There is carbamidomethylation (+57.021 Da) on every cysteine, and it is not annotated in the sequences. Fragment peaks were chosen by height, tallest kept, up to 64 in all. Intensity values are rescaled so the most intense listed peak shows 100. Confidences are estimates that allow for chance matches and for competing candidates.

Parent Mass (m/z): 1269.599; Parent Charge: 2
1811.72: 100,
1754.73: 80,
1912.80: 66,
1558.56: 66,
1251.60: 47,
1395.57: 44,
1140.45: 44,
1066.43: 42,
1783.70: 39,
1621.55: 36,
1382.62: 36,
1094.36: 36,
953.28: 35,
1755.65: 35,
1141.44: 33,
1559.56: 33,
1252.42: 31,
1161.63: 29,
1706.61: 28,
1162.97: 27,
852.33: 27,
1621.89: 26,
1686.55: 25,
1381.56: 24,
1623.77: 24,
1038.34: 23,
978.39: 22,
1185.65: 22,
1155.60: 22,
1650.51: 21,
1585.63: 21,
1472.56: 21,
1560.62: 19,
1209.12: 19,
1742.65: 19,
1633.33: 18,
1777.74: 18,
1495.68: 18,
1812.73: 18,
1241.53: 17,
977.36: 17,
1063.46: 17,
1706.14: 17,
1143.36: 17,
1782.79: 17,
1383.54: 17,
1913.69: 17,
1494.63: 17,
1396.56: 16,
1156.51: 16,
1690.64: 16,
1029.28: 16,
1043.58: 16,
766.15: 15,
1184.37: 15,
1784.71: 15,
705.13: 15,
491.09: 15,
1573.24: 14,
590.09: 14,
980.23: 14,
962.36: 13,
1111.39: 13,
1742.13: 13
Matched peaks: y4 = 491.09, y5 = 590.09, y6 = 705.13, y7 = 852.33, y8 = 953.28, y9 = 1066.43, y12 = 1395.57, y13 = 1558.56, y15 = 1754.73, y16 = 1811.72, y17 = 1912.80, y18^2+ = 1038.34, y20^2+ = 1184.37, b9 = 980.23, b10 = 1143.36, b13 = 1472.56, b14 = 1585.63, b15 = 1686.55, b7-H2O = 766.15, b9-H2O = 962.36, y12 isotope = 1396.56, y13 isotope = 1559.56, y15 isotope = 1755.65, y16 isotope = 1812.73, y17 isotope = 1913.69
Hits: {"GLEYYTGPVYEAELTFDVTNEK": "99%"}
Formula: C116H168N24O40; Theoretical neutral mass: 2537.1850 Da; Bonds covered: 13 of 21; Observed mass: 2537.183 Da

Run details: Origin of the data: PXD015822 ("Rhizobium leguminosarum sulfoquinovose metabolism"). Taxonomy: Rhizobium cf. leguminosarum. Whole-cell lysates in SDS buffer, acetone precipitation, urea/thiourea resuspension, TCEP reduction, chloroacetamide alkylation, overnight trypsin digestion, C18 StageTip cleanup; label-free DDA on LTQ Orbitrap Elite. Conditions of this sample: material: whole cell lysate; treatment: sulfoquinovose. Digestion enzyme: trypsin. Fragmentation: CID; instrument: LTQ Orbitrap Elite. Fragments were measured at unit resolution, so match them within 0.5 m/z.